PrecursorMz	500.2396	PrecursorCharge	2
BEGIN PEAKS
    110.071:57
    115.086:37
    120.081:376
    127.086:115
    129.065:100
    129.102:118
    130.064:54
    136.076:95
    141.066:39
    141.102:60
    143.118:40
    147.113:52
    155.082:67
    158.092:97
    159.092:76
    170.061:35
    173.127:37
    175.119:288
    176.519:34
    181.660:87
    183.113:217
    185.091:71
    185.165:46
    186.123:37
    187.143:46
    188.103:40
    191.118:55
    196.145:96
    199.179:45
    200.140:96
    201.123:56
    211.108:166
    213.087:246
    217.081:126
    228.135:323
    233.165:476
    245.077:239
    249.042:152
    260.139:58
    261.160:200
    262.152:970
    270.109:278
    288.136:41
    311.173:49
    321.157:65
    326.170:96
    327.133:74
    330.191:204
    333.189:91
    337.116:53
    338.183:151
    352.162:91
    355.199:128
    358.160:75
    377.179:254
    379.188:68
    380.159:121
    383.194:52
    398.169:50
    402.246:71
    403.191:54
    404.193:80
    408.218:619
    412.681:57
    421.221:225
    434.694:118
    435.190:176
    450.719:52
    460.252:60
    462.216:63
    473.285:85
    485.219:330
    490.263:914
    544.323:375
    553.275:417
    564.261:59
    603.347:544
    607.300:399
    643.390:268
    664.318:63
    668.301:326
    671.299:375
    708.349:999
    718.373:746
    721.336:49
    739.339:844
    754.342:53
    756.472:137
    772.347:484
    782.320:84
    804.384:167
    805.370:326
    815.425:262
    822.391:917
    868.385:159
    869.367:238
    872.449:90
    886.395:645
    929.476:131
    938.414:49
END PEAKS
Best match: INTWM[Oxidation]YR
Match probability: 99%
Next best: -
Modifications: oxidation on M5 | Formula: C45H66N12O12S | Monoisotopic mass: 998.4644 Da | Precursor mass error: +0.3 ppm | Intensity explained: 32% | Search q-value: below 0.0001 | Protein's organism: Mycobacterium tuberculosis | Observed mass: 998.465 Da | Order taken from the database: none
Annotated peaks: y(5)-CH4SO 708.349, y(6)-CH4SO 822.391, y(6) 886.395, y(5) 772.347, y(4)-CH4SO 607.300, y(4) 671.299, y(3) 485.219, b(2) 228.135, y(1) 175.119, y(6)-NH3 869.367, y(3)-CH4SO 421.221, b(2)-NH3 211.108, y(6)-H2O 868.385, y(2) 338.183, y(6)-H2O²⁺ 434.694, y(1)-NH3 158.092, a(2) 200.140, imm. Y 136.076, imm. W 159.092, y(2)-NH3 321.157, y(5)-H2O 754.342, b(3)-H2O 311.173
Likely interfering peptide: AGGPDILDSR [z=2] - b(2) 129.065, y(2) 262.152, y(3) 377.179, b(5) 398.169, y(4) 490.263, y(5) 603.347, y(6) 718.373, y(7) 815.425, y(8) 872.449, y(9) 929.476

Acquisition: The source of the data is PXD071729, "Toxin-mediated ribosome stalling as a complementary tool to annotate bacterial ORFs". The sample comes from Mycobacterium tuberculosis H37Rv. Proteolysis was carried out with trypsin. The instrument was Orbitrap Eclipse.